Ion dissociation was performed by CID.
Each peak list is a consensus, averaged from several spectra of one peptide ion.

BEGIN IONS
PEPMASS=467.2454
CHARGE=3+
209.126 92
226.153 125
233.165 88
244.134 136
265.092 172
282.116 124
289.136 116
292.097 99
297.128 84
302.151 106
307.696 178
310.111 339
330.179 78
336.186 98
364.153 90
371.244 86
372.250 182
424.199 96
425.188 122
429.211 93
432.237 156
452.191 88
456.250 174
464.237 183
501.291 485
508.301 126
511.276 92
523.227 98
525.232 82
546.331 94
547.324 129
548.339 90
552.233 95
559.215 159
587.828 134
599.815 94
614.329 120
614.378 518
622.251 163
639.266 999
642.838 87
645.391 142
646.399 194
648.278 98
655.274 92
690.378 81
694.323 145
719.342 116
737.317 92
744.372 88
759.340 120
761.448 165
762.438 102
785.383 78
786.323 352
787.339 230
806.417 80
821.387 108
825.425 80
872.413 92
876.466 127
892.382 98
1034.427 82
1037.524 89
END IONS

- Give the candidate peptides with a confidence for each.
  N[+0.9840]GHITDFLEKPK
Probability: 0.99
Other contenders: none in contention

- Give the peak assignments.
  y3 at 372.250; y4 at 501.291; y5 at 614.378; y5 2+ at 307.696; y6 at 761.448; y7 at 876.466; y10 2+ at 614.329; y11 2+ at 642.838; b3 at 310.111; b6 at 639.266; b7 at 786.323; y2-H2O at 226.153; b3-H2O at 292.097; b6-NH3 at 622.251; a3 at 282.116; y6 iso1 at 762.438; b7 iso1 at 787.339

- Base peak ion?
  The ion b6 gives the peak at m/z 639.266; it corresponds to the first 6 residues (NGHITD), charge 1+.

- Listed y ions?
  y3, y4, y5, y6, y7, y10 and y11.

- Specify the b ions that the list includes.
  b3, b6 and b7.

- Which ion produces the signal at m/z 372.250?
  m/z 372.250 is labelled y3, which refers to the last 3 residues (KPK), charge 1+.